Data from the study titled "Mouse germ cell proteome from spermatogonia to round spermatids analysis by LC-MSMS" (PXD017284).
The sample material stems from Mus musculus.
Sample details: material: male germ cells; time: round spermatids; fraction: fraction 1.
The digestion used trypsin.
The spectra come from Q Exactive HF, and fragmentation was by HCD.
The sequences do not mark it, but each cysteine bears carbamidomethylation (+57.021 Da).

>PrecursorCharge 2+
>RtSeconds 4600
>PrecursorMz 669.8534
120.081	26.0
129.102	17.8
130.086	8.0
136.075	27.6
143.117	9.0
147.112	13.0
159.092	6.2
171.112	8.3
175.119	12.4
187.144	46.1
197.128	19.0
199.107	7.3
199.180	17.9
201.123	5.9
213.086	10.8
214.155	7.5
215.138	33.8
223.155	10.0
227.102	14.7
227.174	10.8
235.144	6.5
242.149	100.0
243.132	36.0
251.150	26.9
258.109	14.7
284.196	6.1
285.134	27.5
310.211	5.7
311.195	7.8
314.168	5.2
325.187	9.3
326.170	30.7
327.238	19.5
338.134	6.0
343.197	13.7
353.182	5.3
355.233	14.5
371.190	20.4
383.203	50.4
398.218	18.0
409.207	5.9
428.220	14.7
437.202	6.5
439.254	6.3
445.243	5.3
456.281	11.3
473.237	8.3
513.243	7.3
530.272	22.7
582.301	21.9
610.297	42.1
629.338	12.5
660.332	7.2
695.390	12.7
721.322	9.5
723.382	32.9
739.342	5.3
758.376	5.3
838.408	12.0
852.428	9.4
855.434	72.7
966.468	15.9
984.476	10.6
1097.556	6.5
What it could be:
* AGLLEPEVFHLN	99%
Formula: C62H95N15O18 | Error: -4.3 ppm | Explained intensity: 49% | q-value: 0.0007 | Protein: Carnitine O-palmitoyltransferase 2, mitochondrial (Cpt2, P52825) | Taxon: Mus musculus | Termini: one end was not made by the enzyme | Residues the ladder does not order: A1-L3, H10-N12
Fragment annotation:
- imm(F), 120.081
- a3, 214.155
- b3, 242.149
- int(GLL), 284.196
- int(PEV), 326.170
- a4, 327.238
- b4, 355.233
- y3, 383.203
- int(FHL), 398.218
- y7²⁺, 428.220
- int(PEVF), 473.237
- y4-NH3, 513.243
- y4, 530.272
- int(PEVFH), 610.297
- y5, 629.338
- int(PEVFHL), 723.382
- y6, 758.376
- y7-NH3, 838.408
- y7, 855.434
- y8-H2O, 966.468
- y8, 984.476
- y9, 1097.556